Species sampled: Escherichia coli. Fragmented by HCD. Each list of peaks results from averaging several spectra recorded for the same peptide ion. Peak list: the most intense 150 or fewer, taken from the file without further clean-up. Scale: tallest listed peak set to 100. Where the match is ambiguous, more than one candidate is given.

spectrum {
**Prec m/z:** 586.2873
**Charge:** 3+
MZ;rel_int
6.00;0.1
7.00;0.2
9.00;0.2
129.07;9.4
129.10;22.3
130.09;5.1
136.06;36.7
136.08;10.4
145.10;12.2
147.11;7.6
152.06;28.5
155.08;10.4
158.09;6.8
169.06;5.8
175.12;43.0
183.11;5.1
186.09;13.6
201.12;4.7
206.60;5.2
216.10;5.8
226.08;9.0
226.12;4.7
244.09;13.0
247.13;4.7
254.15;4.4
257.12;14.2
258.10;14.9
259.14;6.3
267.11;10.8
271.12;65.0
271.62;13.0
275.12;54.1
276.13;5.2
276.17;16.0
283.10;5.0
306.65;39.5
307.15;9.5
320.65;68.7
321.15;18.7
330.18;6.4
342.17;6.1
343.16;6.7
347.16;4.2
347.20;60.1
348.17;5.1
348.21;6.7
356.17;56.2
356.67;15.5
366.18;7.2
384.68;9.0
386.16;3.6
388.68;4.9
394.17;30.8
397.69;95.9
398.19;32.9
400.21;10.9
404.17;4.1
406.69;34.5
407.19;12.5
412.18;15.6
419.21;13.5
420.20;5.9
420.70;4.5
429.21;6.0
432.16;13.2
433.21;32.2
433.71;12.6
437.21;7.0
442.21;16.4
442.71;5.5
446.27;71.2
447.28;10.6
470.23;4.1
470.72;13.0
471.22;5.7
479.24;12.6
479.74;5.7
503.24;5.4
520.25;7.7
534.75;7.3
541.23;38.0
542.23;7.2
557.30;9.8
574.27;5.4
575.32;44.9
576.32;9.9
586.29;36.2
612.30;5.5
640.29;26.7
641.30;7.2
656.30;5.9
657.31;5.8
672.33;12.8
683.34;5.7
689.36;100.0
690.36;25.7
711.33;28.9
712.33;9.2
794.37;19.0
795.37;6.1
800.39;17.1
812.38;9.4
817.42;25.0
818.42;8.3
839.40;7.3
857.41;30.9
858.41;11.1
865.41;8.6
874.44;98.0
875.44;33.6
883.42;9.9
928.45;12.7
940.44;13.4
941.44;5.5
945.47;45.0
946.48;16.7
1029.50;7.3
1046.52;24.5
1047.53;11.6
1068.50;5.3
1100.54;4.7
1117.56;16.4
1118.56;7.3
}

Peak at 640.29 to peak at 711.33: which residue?
The separation is 71.04, consistent with alanine (A) at residue mass 71.04.

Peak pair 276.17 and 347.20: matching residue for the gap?
Between the peaks lies a gap of 71.03, matching alanine (A), for which the residue mass is 71.04.

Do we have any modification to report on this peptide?
No modifications to list.

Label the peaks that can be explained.
175.12 y1, 276.17 y2, 347.20 y3, 446.27 y4, 575.32 y5, 689.36 y6, 817.42 y7, 874.44 y8, 945.47 y9, 1046.52 y10, 1117.56 y11, 275.12 b2, 412.18 b3, 206.60 b3++, 541.23 b4, 271.12 b4++, 640.29 b5, 320.65 b5++, 711.33 b6, 356.17 b6++, 812.38 b7, 406.69 b7++, 883.42 b8, 442.21 b8++, 940.44 b9, 470.72 b9++, 1068.50 b10, 534.75 b10++, 656.30 b12++, 158.09 y1-NH3, 259.14 y2-NH3, 330.18 y3-NH3, 557.30 y5-H2O, 672.33 y6-NH3, 800.39 y7-NH3, 400.21 y7-H2O++, 857.41 y8-NH3, 429.21 y8-NH3++, 928.45 y9-NH3, 1029.50 y10-NH3, 1100.54 y11-NH3, 394.17 b3-H2O, 347.16 b6-H2O++, 794.37 b7-H2O, 397.69 b7-H2O++, 865.41 b8-H2O, 433.21 b8-H2O++, 247.13 a2, 612.30 a5, 683.34 a6, 586.29 precursor+++, 129.07 internal AG, 186.09 internal GQ, 216.10 internal NE-CO, 226.08 internal NE-H2O, 244.09 internal NE, 257.12 internal AGQ, 267.11 internal HE, 343.16 internal NEV, 348.17 internal HEV-H2O, 366.18 internal HEV, 386.16 internal HHE-H2O, 404.17 internal HHE, 437.21 internal HEVA, 471.22 internal QNEV, 503.24 internal HHEV, 271.62 b4++ isotope, 276.13 b2 isotope, 321.15 b5++ isotope, 348.21 y3 isotope, 356.67 b6++ isotope, 398.19 b7-H2O++ isotope, 407.19 b7++ isotope, 433.71 b8-H2O++ isotope, 442.71 b8++ isotope, 447.28 y4 isotope, 542.23 b4 isotope, 576.32 y5 isotope, 641.30 b5 isotope, 690.36 y6 isotope, 712.33 b6 isotope, 795.37 b7-H2O isotope, 818.42 y7 isotope, 858.41 y8-NH3 isotope, 875.44 y8 isotope, 941.44 b9 isotope, 946.48 y9 isotope, 1047.53 y10 isotope, 1118.56 y11 isotope

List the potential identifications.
{"HHHEVATAGQNEVATR": "very high, 99%"}

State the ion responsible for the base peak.
Identity of m/z 689.36: y6 - the last 6 residues (NEVATR), charge 1+.